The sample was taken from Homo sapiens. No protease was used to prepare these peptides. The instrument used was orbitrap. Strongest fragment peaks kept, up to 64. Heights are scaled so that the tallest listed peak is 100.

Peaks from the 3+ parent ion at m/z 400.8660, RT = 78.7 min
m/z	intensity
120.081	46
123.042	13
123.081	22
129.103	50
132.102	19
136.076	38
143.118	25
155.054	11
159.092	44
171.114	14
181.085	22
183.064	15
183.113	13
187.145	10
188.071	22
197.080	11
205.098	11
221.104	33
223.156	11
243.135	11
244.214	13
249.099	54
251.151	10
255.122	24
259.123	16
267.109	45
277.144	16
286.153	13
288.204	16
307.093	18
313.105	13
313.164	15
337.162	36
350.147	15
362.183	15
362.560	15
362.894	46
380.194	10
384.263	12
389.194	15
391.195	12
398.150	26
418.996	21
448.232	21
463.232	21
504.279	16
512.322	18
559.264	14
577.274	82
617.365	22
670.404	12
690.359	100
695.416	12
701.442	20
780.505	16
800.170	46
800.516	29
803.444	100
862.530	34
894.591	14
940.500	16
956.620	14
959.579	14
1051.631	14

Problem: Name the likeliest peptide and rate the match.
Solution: MEHLLERSW (99%)

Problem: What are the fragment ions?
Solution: 159.092 (W immonium), 205.098 (y(1)), 362.183 (internal EHL-H2O), 380.194 (internal EHL), 398.150 (b(3)), 448.232 (y(3)), 512.322 (internal LLER), 559.264 (y(4)-H2O), 577.274 (y(4)), 690.359 (y(5)), 803.444 (y(6)), 940.500 (y(7))

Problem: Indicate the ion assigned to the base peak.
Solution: Peak at m/z 803.444, assigned y(6): the last 6 residues (LLERSW), charge 1+.